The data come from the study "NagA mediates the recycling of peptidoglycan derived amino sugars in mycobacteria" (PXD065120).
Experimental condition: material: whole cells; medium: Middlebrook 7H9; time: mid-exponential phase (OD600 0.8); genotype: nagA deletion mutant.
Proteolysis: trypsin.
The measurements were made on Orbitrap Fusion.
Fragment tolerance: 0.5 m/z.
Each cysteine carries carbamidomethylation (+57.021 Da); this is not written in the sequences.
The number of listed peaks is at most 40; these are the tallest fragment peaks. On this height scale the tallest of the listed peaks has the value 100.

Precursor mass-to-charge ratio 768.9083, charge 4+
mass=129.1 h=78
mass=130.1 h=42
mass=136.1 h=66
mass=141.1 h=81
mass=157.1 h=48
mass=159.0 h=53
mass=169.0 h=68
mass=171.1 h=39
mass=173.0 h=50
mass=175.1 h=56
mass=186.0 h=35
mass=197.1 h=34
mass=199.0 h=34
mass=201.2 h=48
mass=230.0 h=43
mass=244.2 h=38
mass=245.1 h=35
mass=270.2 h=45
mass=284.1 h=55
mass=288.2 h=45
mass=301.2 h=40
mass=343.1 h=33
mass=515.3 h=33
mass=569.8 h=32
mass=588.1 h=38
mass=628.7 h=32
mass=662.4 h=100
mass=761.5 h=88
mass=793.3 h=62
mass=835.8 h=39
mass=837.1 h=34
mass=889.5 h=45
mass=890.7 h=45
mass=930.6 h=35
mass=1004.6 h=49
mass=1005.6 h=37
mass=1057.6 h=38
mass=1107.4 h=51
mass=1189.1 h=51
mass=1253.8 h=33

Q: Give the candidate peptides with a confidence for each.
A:
  VPADNAEYVGVRDVVGQEGLDKVFQVLR: 99%

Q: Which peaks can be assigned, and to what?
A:
| m/z | ion |
|---|---|
| 662.4 | y5 |
| 761.5 | y6 |
| 169.0 | a2 |
| 136.1 | immonium Y |
| 175.1 | y1 |
| 1189.1 | y21²⁺ |
| 1107.4 | y20²⁺ |
| 1004.6 | y8 |
| 157.1 | y1-H2O |
| 889.5 | y7 |
| 288.2 | y2 |
| 270.2 | y2-H2O |
| 835.8 | y22³⁺ |
| 1057.6 | y19²⁺ |
| 1005.6 | y8 isotope |
| 197.1 | b2 |
| 515.3 | y4 |

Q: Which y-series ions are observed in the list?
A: y1, y2, y4, y5, y6, y7, y8, y19, y20, y21 and y22.